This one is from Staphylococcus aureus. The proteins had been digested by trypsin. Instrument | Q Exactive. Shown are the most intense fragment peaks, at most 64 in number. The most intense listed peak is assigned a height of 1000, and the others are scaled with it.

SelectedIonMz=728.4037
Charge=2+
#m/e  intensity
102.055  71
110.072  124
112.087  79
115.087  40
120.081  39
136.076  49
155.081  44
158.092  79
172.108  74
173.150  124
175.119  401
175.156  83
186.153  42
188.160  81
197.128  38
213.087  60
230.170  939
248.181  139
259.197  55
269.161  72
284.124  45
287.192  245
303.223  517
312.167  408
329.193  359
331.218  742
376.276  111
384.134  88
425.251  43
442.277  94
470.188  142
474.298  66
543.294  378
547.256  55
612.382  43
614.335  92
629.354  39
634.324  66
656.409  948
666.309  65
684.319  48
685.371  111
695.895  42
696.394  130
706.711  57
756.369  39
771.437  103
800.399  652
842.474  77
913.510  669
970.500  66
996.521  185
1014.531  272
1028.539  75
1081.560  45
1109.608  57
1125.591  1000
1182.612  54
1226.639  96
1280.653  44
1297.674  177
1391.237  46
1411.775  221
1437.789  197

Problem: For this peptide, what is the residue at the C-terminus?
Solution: It is arginine (R).

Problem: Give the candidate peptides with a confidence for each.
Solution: [TMT6plex]-TPDAADITLPGR, 99%

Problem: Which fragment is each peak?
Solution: 112.087 [imm R-NH3] | 155.081 [int(PG)] | 158.092 [y1-NH3] | 175.119 [y1] | 213.087 [int(PD)] | 230.170 [intact tag] | 284.124 [int(PDA)] | 303.223 [a1] | 312.167 [y3-NH3] | 329.193 [y3] | 331.218 [b1] | 425.251 [y4-NH3] | 442.277 [y4] | 470.188 [int(PDAAD)] | 543.294 [b3] | 614.335 [b4] | 656.409 [y6] | 685.371 [b5] | 771.437 [y7] | 800.399 [b6] | 842.474 [y8] | 913.510 [y9] | 996.521 [b8-H2O] | 1014.531 [b8] | 1028.539 [y10] | 1109.608 [b9-H2O] | 1125.591 [y11]

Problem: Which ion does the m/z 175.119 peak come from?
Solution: mz=175.119; ion=y1; description=the last residue (R), charge 1+

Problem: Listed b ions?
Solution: b1, b3, b4, b5, b6 and b8.

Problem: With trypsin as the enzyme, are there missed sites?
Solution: The peptide contains none.

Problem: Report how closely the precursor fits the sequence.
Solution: m/z (calc) = 728.4039; error = -0.2 ppm.